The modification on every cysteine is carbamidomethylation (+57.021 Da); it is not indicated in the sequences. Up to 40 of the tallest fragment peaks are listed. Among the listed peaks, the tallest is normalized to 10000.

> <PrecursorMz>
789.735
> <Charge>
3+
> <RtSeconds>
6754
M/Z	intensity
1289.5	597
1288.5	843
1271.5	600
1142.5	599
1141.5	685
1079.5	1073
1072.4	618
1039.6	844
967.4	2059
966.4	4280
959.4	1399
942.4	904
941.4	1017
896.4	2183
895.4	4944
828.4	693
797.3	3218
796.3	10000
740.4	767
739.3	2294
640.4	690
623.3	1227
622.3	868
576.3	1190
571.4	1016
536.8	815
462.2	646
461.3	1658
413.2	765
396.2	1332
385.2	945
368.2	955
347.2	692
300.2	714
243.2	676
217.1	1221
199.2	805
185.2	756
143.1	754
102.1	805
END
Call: AGNGLGGLSTMLSEIAVGYDNSLK
Confidence: confident, 99%
PTMs: none
Chemical formula: C101H167N27O36S
Matched intensity: 82%
Cleavages seen: 14 of 23
From protein: Uncharacterized protein (SPN3US_0022, G5DEB5)
Location: 391-414
Species: Salmonella phage
Precursor neutral mass: 2366.183 Da
Residues whose order the peaks leave open: A1-G4, G6-L8, S9-T10, S13-E14, S22-K24
Labelled peaks: y3 (347.2), y4 (461.3), y5 (576.3), y6 (739.3), y7 (796.3), y8 (895.4), y9 (966.4), y10 (1079.5), b4 (300.2), b5 (413.2), b8 (640.4), b10 (828.4), b11 (959.4), b12 (1072.4), b12 2+ (536.8), b14 (1288.5), b5-NH3 (396.2), b8-H2O (622.3), b8-NH3 (623.3), b11-H2O (941.4), b13-H2O (1141.5), b13-H2O 2+ (571.4), b14-NH3 (1271.5), a5 (385.2), y4 M+1 (462.2), y6 M+1 (740.4), y7 M+1 (797.3), y9 M+1 (967.4), b14 M+1 (1289.5)

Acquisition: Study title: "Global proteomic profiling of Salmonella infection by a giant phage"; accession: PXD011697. The sample was prepared from Salmonella phage SPN3US. Sample details: material: cells; medium: M9CA medium with glucose. Enzyme used for proteolysis: trypsin. The instrument was Orbitrap Fusion Lumos. Fragment m/z values are accurate only to about 0.5.